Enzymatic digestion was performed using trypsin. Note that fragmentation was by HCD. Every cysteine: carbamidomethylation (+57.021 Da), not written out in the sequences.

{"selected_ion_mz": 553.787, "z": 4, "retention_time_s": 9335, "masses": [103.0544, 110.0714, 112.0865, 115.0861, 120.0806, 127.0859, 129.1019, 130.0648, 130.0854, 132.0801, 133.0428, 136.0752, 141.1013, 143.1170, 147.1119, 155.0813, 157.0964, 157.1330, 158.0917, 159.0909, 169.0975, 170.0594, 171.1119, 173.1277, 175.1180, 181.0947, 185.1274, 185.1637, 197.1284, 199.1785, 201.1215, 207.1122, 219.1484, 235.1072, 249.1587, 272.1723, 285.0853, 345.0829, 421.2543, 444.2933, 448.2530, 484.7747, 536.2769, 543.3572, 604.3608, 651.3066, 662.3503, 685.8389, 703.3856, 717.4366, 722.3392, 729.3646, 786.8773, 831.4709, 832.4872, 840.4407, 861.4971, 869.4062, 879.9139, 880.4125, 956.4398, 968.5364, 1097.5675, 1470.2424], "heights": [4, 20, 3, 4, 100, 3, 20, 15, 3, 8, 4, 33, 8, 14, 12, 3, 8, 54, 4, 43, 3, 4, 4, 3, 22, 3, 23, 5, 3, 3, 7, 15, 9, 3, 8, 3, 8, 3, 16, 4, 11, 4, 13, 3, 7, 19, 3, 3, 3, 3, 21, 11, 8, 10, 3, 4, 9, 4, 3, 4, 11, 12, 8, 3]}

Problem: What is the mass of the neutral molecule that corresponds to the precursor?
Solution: M = (m/z − 1.00728) × 4 = 2211.119 Da.

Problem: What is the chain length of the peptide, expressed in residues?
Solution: It has 19 residues.

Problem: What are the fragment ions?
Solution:
mz,ion
147.1119,y1 +K
448.2530,y4 +PFG
717.4366,y6 +LR
831.4709,y7 +N
968.5364,y8 +H
484.7747,y8++
729.3646,y12++
786.8773,y13++ +D
879.9139,y14++ +W
185.1274,b2 +AL
129.1019,y1-H2O
130.0854,y1-NH3
157.1330,a2
143.1170,int. GL-CO
157.0964,int. VG
171.1119,int. GL
110.0714,Imm-H
112.0865,Imm-R-NH3
120.0806,Imm-F
133.0428,Imm-C(cam)
159.0909,Imm-W
880.4125,y14++ isotope

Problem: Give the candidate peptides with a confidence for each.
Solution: ALVGLWDSCLEHNLRPFGK - almost certain, 99%